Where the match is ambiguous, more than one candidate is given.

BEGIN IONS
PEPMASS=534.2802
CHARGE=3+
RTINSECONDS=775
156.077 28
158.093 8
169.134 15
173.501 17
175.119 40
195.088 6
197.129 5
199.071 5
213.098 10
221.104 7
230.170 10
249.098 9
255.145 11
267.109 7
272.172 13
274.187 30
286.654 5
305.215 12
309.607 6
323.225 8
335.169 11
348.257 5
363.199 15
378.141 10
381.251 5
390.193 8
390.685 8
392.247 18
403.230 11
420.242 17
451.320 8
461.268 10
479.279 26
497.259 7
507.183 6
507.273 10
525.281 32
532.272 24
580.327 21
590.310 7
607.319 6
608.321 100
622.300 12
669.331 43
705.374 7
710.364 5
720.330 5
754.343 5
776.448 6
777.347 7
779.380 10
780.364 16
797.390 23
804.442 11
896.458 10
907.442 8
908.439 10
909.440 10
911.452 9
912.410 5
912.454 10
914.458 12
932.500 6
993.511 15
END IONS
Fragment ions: 158.093: y1-NH3, 169.134: int. PV-CO, 175.119: y1, 197.129: int. PV, 249.098: int. HE-H2O, 267.109: int. HE, 274.187: y2, 305.215: whole tag, 335.169: y5²⁺, 390.193: y6-H2O²⁺, 390.685: y6-NH3²⁺, 392.247: b1, 403.230: y3, 461.268: b2-H2O, 479.279: b2, 497.259: y8²⁺, 532.272: y4, 580.327: a3, 590.310: b3-H2O, 608.321: b3, 669.331: y5, 705.374: b4, 720.330: int. PVQHEE, 776.448: a5, 779.380: y6-H2O, 780.364: y6-NH3, 797.390: y6, 804.442: b5, 896.458: y7, 932.500: b6, 993.511: y8
Candidates, best first: {"(+304.21)-SSEPVQHEEVR": 0.99}
PTMs: a TMTpro tag on the N-terminus
Calculated mass: 1599.8177 Da
Precursor mass error: +0.6 ppm
Bonds covered: 10 of 10
Protein match: Tight junction protein 2 (Tjp2, A0A8I6AP88)
Protein's organism: Rattus norvegicus
Neutral mass: 1599.819 Da
Residues whose order the peaks leave open: none

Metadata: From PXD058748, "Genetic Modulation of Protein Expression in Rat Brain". Sample species: Rattus norvegicus. Sample details: material: whole brain. Digest: trypsin. Measured on Orbitrap Fusion (HCD).